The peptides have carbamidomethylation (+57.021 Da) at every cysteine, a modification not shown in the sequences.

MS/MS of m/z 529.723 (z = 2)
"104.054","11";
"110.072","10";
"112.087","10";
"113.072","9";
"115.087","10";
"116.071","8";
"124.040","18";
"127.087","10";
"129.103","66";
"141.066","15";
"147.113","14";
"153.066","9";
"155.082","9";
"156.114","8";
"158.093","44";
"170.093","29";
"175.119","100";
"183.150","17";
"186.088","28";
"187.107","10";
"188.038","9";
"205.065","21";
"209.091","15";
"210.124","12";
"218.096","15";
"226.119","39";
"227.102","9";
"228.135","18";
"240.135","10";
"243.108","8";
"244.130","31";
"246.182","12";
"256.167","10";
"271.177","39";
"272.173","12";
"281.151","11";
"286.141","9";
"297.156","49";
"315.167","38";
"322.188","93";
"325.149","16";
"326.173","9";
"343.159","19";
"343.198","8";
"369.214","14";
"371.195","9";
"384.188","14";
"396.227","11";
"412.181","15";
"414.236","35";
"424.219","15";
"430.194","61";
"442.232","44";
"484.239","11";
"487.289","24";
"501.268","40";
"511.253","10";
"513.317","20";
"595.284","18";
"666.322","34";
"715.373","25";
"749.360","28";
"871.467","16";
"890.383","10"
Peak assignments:
104.054: imm M
112.087: imm R-NH3
158.093: y1-NH3
175.119: y1
218.096: a2
322.188: y2
325.149: y6-NH3++
595.284: y5
666.322: y6
749.360: y7-CH4SO
Call: NMM[Oxidation]AASDFR
Certainty: 90%
Other contenders: NM[Oxidation]MAASDFR, probability 10%
Mods: oxidation on M3
Elemental formula: C42H67N13O15S2
Calculated monoisotopic mass: 1057.4321 Da
Backbone bonds with an ion: 4 of 8
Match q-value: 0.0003
Source protein: Tubulin beta chain (tub-2, P05220)
Location: 298-306

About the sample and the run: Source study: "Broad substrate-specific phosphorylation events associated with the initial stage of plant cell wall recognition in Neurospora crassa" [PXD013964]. Sampled organism(s): Neurospora crassa. The sample: strain: FGSC 2489; genotype: wild type; medium: Vogel's salts, pre-grown on 2% sucrose; treatment: D-xylose; dose: 2 mM; time: 2 minute. Proteins were digested with trypsin. Acquisition was done on Q Exactive.